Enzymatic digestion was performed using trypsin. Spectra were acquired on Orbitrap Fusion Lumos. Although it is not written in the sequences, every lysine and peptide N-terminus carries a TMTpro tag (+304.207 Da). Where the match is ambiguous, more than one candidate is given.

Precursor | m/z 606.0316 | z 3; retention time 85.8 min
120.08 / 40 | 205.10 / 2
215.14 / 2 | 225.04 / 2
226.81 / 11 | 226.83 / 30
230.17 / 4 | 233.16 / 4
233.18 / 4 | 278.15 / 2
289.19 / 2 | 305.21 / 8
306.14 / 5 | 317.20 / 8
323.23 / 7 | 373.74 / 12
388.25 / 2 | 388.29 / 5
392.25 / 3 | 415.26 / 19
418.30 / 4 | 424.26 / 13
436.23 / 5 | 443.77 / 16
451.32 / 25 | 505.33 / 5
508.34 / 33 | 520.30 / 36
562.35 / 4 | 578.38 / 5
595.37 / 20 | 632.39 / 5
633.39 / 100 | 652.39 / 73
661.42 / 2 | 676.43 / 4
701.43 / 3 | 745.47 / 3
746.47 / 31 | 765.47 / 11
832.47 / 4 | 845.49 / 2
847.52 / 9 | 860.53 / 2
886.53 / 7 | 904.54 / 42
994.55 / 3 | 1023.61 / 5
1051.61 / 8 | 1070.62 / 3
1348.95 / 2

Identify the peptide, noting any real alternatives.
  TNLITGFLGSGK, firm, 99%

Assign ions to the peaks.
451.32  y1
508.34  y2
595.37  y3
652.39  y4
765.47  y5
1070.62  y8
520.30  b2
633.39  b3
746.47  b4
847.52  b5
904.54  b6
1051.61  b7
289.19  y3-H2O^2+
886.53  b6-H2O
1023.61  a7
205.10  internal GF
215.14  internal IT
306.14  internal TGF
120.08  F immonium
305.21  tag ion